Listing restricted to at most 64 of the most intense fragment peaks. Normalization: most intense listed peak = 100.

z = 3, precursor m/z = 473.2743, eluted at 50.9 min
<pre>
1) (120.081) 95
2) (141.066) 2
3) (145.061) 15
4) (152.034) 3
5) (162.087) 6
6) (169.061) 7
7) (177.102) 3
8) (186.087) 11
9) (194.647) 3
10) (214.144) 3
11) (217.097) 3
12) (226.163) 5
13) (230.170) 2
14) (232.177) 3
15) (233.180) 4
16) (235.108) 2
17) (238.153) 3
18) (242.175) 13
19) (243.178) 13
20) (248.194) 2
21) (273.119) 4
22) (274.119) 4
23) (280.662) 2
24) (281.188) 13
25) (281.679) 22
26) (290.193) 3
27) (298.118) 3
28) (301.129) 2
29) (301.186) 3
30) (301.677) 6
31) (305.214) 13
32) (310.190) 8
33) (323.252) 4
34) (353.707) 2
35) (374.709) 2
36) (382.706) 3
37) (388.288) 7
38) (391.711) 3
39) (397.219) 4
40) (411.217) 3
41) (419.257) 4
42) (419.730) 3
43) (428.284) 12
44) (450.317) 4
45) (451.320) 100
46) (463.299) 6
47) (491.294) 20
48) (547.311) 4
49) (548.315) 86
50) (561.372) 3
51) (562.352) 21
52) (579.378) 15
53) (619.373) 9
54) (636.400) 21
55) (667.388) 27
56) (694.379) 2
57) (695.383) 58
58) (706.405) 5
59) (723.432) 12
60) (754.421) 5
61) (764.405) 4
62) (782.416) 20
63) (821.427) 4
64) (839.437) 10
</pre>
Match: [TMTpro]-WGFSGQK[TMTpro]
Probability correct: 0.99
PTMs: a TMTpro tag on the N-terminus and a TMTpro tag on K7 | Monoisotopic mass: 1416.8011 Da | Precursor mass error: -0.0 ppm | Matched intensity: 79% | Cleavages seen: 6 of 6 | Species: Mus musculus | Order not fixed by the main ion series: none
Ion assignments:
- y1+, 451.32
- F immonium, 120.08
- b2+, 548.32
- b3+, 695.38
- a3+, 667.39
- y2-NH3++, 281.68
- y3+, 636.40
- y2-NH3+, 562.35
- b4+, 782.42
- b1+, 491.29
- SG internal, 145.06
- y2+, 579.38
- tag ion, 305.21
- y4+, 723.43
- GQ internal, 186.09
- b5+, 839.44
- y3-NH3+, 619.37
- y3-NH3++, 310.19
- a1+, 463.30
- y1++, 226.16
- a4+, 754.42
- y4-NH3+, 706.41
- b5-H2O+, 821.43
- SGQ internal, 273.12
- b4-H2O+, 764.41
- y2++, 290.19
- FS-H2O internal, 217.10
- y4-NH3++, 353.71
- FS internal, 235.11

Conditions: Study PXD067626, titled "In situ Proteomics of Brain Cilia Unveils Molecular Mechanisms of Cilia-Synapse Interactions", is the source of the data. The sample comes from Mus musculus. Conditions of this sample: extract: streptavidin-enriched biotinylated proteins; fraction: fraction 11. Digest: trypsin. Peptides were fragmented with HCD.